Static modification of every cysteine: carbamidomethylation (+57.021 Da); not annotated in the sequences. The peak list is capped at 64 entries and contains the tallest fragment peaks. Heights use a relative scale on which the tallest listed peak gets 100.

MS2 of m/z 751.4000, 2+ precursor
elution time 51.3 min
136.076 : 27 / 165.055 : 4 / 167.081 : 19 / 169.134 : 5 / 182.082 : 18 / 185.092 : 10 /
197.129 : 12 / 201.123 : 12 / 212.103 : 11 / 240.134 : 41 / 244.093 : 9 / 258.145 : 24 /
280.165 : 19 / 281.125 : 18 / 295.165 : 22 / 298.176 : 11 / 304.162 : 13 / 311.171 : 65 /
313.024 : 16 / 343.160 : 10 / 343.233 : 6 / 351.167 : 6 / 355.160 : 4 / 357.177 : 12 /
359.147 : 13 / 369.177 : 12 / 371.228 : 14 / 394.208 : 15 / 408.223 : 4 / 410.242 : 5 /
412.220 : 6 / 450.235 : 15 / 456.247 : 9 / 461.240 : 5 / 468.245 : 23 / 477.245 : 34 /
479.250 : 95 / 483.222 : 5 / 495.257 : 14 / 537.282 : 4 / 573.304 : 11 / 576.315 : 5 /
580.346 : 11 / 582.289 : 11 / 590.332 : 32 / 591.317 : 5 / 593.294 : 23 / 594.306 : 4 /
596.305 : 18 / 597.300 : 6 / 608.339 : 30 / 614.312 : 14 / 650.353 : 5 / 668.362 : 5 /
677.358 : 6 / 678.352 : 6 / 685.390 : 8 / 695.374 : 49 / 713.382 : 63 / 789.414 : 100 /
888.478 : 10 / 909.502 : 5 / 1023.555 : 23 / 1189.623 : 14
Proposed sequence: GTVLDQVPVNPSLY
Assignment confidence: 0.99
Alternatives: none found
Modified residues: none | Chemical formula: C68H108N16O22 | Monoisotopic mass: 1500.7824 Da | Intensity explained: 77% | Bond coverage: 8 of 13 | Observed mass: 1500.785 Da
Fragment ions:
  136.076 Y immonium
  167.081 internal-PS-H2O
  169.134 internal-VP-CO
  182.082 y1
  185.092 internal-PS
  197.129 internal-VP
  201.123 internal-TV
  212.103 internal-NP
  240.134 b3-H2O
  244.093 internal-DQ
  258.145 b3
  280.165 internal-PSL-H2O
  295.165 y2
  298.176 internal-PSL
  311.171 internal-PVN
  343.160 internal-DQV
  343.233 a4
  357.177 internal-LDQ
  371.228 b4
  408.223 internal-PVNP
  410.242 internal-VPVN
  412.220 internal-NPSL
  456.247 internal-VLDQ
  461.240 y4-H2O
  468.245 b5-H2O
  479.250 y4
  495.257 internal-PVNPS
  593.294 y5
  596.305 b6-H2O
  608.339 internal-PVNPSL
  614.312 b6
  685.390 a7
  695.374 b7-H2O
  713.382 b7
  789.414 y7
  888.478 y8
  909.502 b9
  1023.555 b10
  1189.623 b12-H2O

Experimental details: The sample comes from Homo sapiens. Fragmentation mode: HCD.